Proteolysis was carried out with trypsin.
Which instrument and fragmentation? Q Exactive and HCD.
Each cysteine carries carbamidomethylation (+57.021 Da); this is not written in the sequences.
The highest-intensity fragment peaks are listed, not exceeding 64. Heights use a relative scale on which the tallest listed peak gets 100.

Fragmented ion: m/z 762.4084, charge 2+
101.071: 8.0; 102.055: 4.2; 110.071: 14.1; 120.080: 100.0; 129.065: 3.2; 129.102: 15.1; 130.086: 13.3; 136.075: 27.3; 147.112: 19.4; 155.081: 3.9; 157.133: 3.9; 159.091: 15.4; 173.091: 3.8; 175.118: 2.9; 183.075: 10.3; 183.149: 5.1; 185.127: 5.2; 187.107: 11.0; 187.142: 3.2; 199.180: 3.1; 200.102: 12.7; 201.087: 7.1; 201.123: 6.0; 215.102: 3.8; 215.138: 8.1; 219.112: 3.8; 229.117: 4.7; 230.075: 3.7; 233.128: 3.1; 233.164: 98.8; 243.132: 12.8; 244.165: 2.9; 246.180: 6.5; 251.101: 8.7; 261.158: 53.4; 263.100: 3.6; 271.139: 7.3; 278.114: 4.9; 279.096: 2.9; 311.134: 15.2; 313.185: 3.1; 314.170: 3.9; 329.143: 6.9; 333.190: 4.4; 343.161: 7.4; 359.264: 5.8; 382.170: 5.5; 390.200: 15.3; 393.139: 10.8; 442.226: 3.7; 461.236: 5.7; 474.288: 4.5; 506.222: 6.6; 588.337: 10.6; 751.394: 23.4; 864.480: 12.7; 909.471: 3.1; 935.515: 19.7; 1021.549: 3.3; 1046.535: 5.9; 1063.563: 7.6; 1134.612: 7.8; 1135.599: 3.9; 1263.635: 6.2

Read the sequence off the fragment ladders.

With m/z 762.4084 and charge 2+, the precursor has a neutral mass of 1522.802 Da.

y ions read from the C-terminal end; the starting point is water plus a proton (19.018):
y1 147.112: +128.094 = K
y2 246.180: +99.068 = V
y3 359.264: +113.084 = L/I
y4 474.288: +115.024 = D
y5 588.337: +114.049 = N
y6 751.394: +163.057 = Y
y7 864.480: +113.086 = L/I
y8 935.515: +71.035 = A
y9 1063.563: +128.048 = Q
y10 1134.612: +71.049 = A
From the last y ion up to MH+: 389.20 = an open gap

b series from the N-terminal end, starting value H+ (1.007):
b2 261.158: +260.151 = tentatively F + L/I, order unknown
b3 390.200: +129.042 = E
b4 461.236: +71.036 = A

That gives (260.151 Da)EAQALYNDLVK; these steps do not settle the rest. L = Leu or Ile.

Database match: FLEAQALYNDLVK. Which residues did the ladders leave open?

The gap of 260.151 is FL, calculated 260.152.
The peptide's calculated mass is 1522.803 Da.

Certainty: 99%
Fragment ions: 101.071 -> immonium Q, 102.055 -> immonium E, 120.080 -> immonium F, 129.102 -> y1-H2O, 130.086 -> y1-NH3, 136.075 -> immonium Y, 147.112 -> y1, 157.133 -> internal AL-CO, 173.091 -> internal EA-CO, 183.075 -> internal EA-H2O, 185.127 -> internal AL, 200.102 -> internal AQ, 201.087 -> internal EA, 201.123 -> internal DL-CO, 215.138 -> internal LE-CO, 229.117 -> internal DL, 230.075 -> internal ND, 233.164 -> a2, 243.132 -> internal LE, 246.180 -> y2, 261.158 -> b2, 271.139 -> internal AQA, 278.114 -> internal YN, 311.134 -> internal EAQ-H2O, 313.185 -> internal QAL, 314.170 -> internal LEA, 329.143 -> internal EAQ, 343.161 -> internal NDL, 359.264 -> y3, 390.200 -> b3, 393.139 -> internal YND, 442.226 -> internal LEAQ, 461.236 -> b4, 474.288 -> y4, 506.222 -> internal LYND, 588.337 -> y5, 751.394 -> y6, 864.480 -> y7, 935.515 -> y8, 1063.563 -> y9, 1134.612 -> y10